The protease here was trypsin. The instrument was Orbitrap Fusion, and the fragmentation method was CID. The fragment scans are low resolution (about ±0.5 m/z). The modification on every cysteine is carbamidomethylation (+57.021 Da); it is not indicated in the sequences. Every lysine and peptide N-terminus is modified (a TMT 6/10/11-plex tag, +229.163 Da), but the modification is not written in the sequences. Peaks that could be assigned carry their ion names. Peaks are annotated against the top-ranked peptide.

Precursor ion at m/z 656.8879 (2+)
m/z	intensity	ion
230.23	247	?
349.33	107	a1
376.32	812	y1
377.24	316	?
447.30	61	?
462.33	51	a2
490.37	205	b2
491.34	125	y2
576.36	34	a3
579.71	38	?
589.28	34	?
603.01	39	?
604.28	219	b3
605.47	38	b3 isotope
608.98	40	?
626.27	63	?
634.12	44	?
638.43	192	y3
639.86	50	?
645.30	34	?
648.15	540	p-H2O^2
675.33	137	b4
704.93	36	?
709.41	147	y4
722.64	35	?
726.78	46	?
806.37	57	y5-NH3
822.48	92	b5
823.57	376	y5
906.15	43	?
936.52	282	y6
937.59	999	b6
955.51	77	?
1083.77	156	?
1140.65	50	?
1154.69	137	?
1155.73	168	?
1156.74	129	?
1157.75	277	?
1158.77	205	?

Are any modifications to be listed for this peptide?
No, nothing to report.

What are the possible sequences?
FLNAFDK (99%)

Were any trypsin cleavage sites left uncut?
Count: 0.

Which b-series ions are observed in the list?
b2, b3, b4, b5 and b6.